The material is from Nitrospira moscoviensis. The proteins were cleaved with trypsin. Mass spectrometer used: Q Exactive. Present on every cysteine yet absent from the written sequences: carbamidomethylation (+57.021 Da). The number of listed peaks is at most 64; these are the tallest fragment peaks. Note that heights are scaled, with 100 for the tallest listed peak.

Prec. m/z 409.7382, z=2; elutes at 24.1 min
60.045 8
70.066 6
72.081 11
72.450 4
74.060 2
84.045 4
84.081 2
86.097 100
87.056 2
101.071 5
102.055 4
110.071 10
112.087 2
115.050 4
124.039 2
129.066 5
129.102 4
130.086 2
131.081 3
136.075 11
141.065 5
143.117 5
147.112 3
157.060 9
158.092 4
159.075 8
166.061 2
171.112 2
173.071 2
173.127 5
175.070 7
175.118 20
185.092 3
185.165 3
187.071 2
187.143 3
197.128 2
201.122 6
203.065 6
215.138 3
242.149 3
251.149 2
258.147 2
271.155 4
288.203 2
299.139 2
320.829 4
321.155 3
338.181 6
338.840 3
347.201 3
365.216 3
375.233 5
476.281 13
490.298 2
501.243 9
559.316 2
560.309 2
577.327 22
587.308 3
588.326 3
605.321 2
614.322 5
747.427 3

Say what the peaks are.
60.045 is imm. S; 74.060 is imm. T; 86.097 is imm. L/I; 101.071 is a2; 112.087 is imm. R-NH3; 129.066 is b2; 143.117 is internal GL-CO; 158.092 is y1-NH3; 171.112 is internal GL; 173.127 is internal SL-CO; 175.118 is y1; 187.143 is internal LT-CO; 197.128 is internal LT-H2O; 201.122 is internal SL; 215.138 is internal LT; 242.149 is b3; 288.203 is y2; 365.216 is y7-H2O²⁺; 375.233 is y3; 476.281 is y4; 559.316 is y5-H2O; 577.327 is y5; 747.427 is y7

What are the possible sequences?
1. AGLTTSLR: 0.99

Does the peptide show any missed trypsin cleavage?
Missed sites: 0.

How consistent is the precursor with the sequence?
theoretical_mz=409.7402; error=-4.8 ppm.